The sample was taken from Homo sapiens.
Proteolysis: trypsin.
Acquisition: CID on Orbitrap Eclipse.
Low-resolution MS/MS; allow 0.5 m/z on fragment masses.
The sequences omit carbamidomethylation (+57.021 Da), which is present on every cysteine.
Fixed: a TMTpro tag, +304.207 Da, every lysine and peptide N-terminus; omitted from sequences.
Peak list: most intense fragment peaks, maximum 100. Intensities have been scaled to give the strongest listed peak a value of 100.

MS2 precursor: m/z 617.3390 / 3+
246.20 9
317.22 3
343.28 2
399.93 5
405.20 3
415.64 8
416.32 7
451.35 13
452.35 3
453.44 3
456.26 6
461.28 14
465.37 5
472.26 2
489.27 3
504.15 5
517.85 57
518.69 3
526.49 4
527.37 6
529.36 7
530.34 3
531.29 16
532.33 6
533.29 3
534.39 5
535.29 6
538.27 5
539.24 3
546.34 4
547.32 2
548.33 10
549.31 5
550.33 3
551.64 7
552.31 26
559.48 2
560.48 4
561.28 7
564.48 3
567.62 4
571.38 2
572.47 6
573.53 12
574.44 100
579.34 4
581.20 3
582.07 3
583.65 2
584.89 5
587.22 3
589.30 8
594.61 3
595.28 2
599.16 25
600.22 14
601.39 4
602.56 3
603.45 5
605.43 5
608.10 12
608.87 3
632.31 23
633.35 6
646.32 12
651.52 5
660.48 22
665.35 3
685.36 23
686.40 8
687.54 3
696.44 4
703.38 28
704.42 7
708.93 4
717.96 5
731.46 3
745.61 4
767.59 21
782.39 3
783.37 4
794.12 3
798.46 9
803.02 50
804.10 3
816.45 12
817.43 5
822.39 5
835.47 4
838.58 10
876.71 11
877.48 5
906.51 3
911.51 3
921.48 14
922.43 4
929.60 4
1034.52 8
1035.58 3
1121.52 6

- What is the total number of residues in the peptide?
  Peptide length = 14 residues.

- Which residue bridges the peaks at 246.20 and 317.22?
  The observed gap, 71.02, agrees with the residue mass of alanine (A), 71.04.

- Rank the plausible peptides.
  LEDCVLLATDVAAR (0.99)

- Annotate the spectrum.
  246.20 y2, 317.22 y3, 416.32 y4, 461.28 b5++, 517.85 b6++, 529.36 b2-H2O, 530.34 b2-H2O iso1, 531.29 y5, 532.33 y5 iso1, 574.44 b7++, 632.31 y6, 633.35 y6 iso1, 660.48 b9++, 685.36 y7-H2O, 686.40 y7-H2O iso1, 703.38 y7, 704.42 y7 iso1, 767.59 b11++, 798.46 y8-H2O, 803.02 b12++, 816.45 y8, 817.43 y8 iso1, 822.39 b4, 838.58 b13++, 921.48 b5, 922.43 b5 iso1, 929.60 y9, 1034.52 b6, 1035.58 b6 iso1

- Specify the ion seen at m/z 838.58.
  It is b13++ at m/z 838.58: the first 13 residues (LEDCVLLATDVAA), charge 2+.